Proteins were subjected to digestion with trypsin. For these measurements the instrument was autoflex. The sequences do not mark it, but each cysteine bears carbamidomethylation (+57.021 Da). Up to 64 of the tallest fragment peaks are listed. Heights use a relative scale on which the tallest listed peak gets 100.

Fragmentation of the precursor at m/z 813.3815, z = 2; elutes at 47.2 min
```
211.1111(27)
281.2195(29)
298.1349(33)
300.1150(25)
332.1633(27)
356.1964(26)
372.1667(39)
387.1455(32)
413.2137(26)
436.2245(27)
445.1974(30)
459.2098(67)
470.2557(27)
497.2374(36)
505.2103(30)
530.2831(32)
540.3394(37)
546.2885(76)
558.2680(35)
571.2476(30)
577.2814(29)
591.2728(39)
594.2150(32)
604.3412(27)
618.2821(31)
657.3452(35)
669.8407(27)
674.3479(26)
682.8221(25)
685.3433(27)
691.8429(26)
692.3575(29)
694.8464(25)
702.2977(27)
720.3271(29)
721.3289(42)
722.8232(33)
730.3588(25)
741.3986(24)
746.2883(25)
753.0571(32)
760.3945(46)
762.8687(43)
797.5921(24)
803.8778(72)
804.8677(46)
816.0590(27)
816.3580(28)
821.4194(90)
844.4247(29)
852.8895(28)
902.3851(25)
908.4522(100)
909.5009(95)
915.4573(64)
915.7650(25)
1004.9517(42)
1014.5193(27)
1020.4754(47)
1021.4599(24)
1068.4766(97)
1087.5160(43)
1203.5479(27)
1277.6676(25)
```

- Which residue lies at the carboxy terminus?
  Arginine, R.

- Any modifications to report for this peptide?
  Nope.

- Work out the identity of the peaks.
    908.4522 y7
  1068.4766 y8
  821.4194 y6
  546.2885 y4
  459.2098 internal SEEL
  804.8677 prec-NH3^2
  558.2680 b5
  298.1349 b3-H2O
  530.2831 a5
  445.1974 b4
  720.3271 y11^2
  674.3479 y5

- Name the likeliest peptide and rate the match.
  VSEELCSFQEEIR [0.99]

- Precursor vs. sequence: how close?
  From the calculated m/z, 813.3774, an error of +5.0 ppm follows.

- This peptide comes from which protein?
  Uncharacterized protein KIAA0408 (KIAA0408, Q6ZU52), residues 174 to 186.

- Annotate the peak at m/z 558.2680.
  The peak at m/z 558.2680 comes from b5, that is, the first 5 residues (VSEEL), charge 1+.